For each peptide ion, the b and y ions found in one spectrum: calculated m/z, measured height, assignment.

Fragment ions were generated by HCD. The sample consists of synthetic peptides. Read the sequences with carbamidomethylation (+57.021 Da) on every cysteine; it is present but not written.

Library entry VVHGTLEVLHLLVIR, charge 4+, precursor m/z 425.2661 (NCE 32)
168.605;1 (b3 2+), 175.119;22 (y1), 194.139;1 (y3 2+), 199.144;1 (b2), 247.640;2 (b5 2+), 288.203;17 (y2),
321.555;1 (y8 3+), 336.203;18 (b3), 362.542;1 (b10 3+), 368.703;1 (b7 2+), 375.753;97 (y6 2+), 387.271;36 (y3),
393.224;11 (b4), 432.295;34 (y7 2+), 481.829;22 (y8 2+), 494.272;40 (b5), 500.355;79 (y4), 500.640;18 (y13 3+),
533.663;5 (y14 3+), 543.309;3 (b10 2+), 546.350;26 (y9 2+), 599.851;2 (b11 2+), 602.892;5 (y10 2+), 607.356;16 (b6),
613.440;100 (y5), 653.416;1 (y11 2+), 656.393;1 (b12 2+), 681.927;10 (y12 2+), 736.399;12 (b7), 750.498;48 (y6),
835.467;3 (b8), 863.583;17 (y7), 948.551;2 (b9), 962.651;3 (y8), 1091.693;2 (y9)

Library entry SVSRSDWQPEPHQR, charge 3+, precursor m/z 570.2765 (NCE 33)
175.119;16 (y1), 187.108;14 (b2), 269.148;13 (y4 2+), 303.178;3 (y2), 382.196;15 (y6 2+), 409.693;6 (b7 2+),
440.236;3 (y3), 473.723;5 (b8 2+), 517.273;3 (b5), 537.289;100 (y4), 632.300;46 (b6), 761.861;15 (y12 2+),
763.385;94 (y6), 818.379;31 (b7), 946.438;37 (b8), 1043.490;4 (b9)

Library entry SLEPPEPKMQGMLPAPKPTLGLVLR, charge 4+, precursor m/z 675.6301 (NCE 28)
175.119;2 (y1), 201.123;40 (b2), 288.203;1 (y2), 330.166;12 (b3), 387.271;1 (y3), 421.271;8 (y12 3+),
427.219;1 (b4), 434.784;10 (y8 2+), 458.966;1 (y13 3+), 500.355;1 (y4), 547.358;15 (y10 2+), 557.377;5 (y5),
582.877;2 (y11 2+), 631.403;47 (y12 2+), 650.718;1 (y18 3+), 653.314;1 (b6), 670.461;3 (y6), 683.069;16 (y19 3+),
687.945;7 (y13 2+), 726.083;1 (y20 3+), 750.367;1 (b7), 753.465;1 (y14 2+), 758.434;25 (y21 3+), 771.509;2 (y7),
790.785;100 (y22 3+), 833.799;7 (y23 3+), 842.467;1 (b24 3+), 846.005;1 (y16 2+), 852.428;1 (b16 2+), 868.561;26 (y8),
911.526;3 (y17 2+), 996.656;1 (y9), 1024.100;6 (y19 2+), 1093.709;5 (y10), 1137.147;2 (y21 2+), 1261.799;4 (y12),
1325.623;1 (b12), 1438.707;1 (b13)

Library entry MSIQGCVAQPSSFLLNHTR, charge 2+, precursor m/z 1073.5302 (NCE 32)
175.119;6 (y1), 219.080;6 (b2), 276.167;8 (y2), 332.164;3 (b3), 413.226;10 (y3), 460.222;7 (b4),
517.244;3 (b5), 527.268;15 (y4), 640.353;9 (y5), 753.437;6 (y6), 776.343;3 (b7), 847.380;3 (b8),
964.494;2 (y17 2+), 975.439;6 (b9), 987.537;7 (y8), 1074.569;80 (y9), 1171.622;100 (y10), 1299.680;21 (y11),
1370.718;28 (y12), 1469.786;10 (y13), 1629.817;2 (y14), 1686.838;3 (y15)